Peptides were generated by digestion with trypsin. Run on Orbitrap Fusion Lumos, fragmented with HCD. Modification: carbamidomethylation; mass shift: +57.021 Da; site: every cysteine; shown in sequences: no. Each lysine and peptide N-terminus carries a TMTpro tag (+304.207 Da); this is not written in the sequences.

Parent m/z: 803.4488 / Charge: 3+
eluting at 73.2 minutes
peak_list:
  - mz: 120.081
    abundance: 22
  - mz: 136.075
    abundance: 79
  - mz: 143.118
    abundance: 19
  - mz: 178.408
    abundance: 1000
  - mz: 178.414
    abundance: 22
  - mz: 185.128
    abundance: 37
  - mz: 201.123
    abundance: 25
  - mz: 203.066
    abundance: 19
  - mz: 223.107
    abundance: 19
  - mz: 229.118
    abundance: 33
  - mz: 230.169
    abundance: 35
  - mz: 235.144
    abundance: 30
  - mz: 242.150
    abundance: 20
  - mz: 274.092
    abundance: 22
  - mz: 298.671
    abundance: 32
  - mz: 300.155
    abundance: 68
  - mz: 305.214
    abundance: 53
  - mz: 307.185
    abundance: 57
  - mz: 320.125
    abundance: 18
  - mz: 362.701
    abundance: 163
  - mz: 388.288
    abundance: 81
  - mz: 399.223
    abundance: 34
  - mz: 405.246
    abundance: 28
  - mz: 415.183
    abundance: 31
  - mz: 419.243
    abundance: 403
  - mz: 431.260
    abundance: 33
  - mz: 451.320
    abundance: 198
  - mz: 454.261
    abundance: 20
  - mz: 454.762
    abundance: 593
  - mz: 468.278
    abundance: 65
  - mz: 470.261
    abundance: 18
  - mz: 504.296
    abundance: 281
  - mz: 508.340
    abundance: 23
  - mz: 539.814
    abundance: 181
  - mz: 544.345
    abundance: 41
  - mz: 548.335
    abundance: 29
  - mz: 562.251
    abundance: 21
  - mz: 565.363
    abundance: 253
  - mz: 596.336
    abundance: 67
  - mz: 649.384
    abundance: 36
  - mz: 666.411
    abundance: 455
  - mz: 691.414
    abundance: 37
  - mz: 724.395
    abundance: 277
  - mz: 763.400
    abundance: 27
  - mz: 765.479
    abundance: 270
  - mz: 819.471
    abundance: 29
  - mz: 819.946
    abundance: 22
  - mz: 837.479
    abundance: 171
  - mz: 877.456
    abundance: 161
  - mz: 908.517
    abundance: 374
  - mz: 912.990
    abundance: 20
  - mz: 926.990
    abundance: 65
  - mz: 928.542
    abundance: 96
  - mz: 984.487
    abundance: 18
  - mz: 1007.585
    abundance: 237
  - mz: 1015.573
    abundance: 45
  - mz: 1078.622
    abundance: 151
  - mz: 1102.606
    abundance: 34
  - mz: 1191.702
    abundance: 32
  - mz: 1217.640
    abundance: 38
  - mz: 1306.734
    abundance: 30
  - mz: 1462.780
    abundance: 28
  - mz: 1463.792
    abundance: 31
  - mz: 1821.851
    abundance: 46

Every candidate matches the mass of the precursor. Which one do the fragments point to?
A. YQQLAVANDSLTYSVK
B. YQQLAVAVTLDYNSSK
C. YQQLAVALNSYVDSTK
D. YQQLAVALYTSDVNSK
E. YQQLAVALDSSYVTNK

E.

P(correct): 0.99
Fragment assignments:
- y1, 451.320
- y2, 565.363
- y3, 666.411
- y4, 765.479
- y5, 928.542
- y6, 1015.573
- y7, 1102.606
- y8, 1217.640
- b1, 468.278
- b2, 596.336
- b3, 724.395
- b4, 837.479
- b5, 908.517
- b6, 1007.585
- b7, 1078.622
- b8, 1191.702
- b9, 1306.734
- y2-17, 548.335
- y3-17, 649.384
- b4-18, 819.471
- b11-18, 1462.780
- internal LA, 185.128
- internal VT, 201.123
- internal DS, 203.066
- internal LD, 229.118
- internal QL, 242.150
- internal ALD, 300.155
- internal VALD, 399.223
- imm. Y, 136.075
- whole tag, 305.214
- b11-18 isotope, 1463.792